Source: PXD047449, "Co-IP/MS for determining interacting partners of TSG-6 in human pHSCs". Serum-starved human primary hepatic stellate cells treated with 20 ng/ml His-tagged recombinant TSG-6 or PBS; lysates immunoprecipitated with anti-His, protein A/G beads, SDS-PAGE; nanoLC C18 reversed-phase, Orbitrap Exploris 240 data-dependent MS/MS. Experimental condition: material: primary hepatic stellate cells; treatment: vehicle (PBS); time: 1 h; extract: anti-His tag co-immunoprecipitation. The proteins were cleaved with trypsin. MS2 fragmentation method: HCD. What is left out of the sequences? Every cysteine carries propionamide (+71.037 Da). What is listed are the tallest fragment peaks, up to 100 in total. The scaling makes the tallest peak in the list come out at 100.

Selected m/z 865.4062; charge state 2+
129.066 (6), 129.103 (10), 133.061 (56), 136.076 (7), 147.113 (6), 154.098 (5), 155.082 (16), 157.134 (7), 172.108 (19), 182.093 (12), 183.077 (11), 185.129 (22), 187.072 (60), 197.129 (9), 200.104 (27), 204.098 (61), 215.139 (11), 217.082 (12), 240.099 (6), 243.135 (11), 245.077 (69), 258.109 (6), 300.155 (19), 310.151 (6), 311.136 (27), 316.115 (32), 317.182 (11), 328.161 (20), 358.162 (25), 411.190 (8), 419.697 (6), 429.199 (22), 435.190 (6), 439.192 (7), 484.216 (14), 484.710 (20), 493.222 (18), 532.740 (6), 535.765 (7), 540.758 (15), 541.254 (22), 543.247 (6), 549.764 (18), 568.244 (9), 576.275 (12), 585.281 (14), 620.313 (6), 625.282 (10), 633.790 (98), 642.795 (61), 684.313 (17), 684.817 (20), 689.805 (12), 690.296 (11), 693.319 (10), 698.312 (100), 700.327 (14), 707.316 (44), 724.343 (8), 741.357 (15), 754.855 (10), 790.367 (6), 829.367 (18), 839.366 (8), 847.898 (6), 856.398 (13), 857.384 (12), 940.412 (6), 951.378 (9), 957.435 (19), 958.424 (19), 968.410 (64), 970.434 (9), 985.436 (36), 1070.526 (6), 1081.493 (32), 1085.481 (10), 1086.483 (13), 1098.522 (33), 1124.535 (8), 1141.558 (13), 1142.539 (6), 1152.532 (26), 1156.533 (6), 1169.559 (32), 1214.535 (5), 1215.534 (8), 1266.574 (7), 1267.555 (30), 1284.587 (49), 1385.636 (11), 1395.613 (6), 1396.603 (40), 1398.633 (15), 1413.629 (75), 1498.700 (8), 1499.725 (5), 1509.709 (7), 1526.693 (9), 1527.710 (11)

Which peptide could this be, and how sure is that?
QAQQERDELADEIAN [almost certain, 99%]

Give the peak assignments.
m/z 698.312: b_12-18^2
m/z 633.790: b_11-18^2
m/z 1413.629: b_12
m/z 245.077: int(DE)
m/z 968.410: b_8-17
m/z 204.098: y_2
m/z 642.795: b_11^2
m/z 187.072: y_2-17
m/z 133.061: y_1
m/z 1284.587: b_11
m/z 707.316: b_12^2
m/z 1396.603: b_12-17
m/z 985.436: b_8
m/z 1098.522: b_9
m/z 1081.493: b_9-17
m/z 1169.559: b_10
m/z 316.115: int(ADE)
m/z 1267.555: b_11-17
m/z 311.136: b_3-17
m/z 200.104: b_2
m/z 1152.532: b_10-17
m/z 358.162: int(DEL)
m/z 429.199: y_4-17
m/z 185.129: int(LA)
m/z 541.254: b_9-17^2
m/z 484.710: b_8-17^2
m/z 328.161: b_3
m/z 300.155: y_3-17
m/z 172.108: a_2
m/z 957.435: a_8
m/z 493.222: b_8^2
m/z 549.764: b_9^2
m/z 540.758: b_9-18^2
m/z 585.281: b_10^2
m/z 484.216: b_8-18^2
m/z 856.398: b_7
m/z 1141.558: a_10
m/z 217.082: int(DE-28)
m/z 182.093: b_2-18
m/z 857.384: y_8-17
m/z 576.275: b_10-18^2
m/z 183.077: b_2-17
m/z 243.135: int(EL)
m/z 1385.636: a_12
m/z 215.139: int(EL-28)
m/z 317.182: y_3
m/z 754.855: b_13-18^2
m/z 693.319: y_12-17^2
m/z 568.244: b_5-17
m/z 839.366: b_7-17
m/z 724.343: b_6-17
m/z 157.134: int(LA-28)
m/z 1266.574: b_11-18
m/z 439.192: b_4-17
m/z 1395.613: b_12-18
m/z 790.367: b_14-18^2
m/z 419.697: b_7-18^2
m/z 1070.526: a_9
m/z 240.099: int(QE-18)
m/z 543.247: y_5-18
m/z 258.109: int(QE)
m/z 310.151: b_3-18

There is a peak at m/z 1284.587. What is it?
mz=1284.587; ion=b_11; description=the first 11 residues (QAQQERDELAD), charge 1+

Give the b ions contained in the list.
b2, b3, b7, b8, b9, b10, b11 and b12.

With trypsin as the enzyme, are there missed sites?
1 missed, following R6.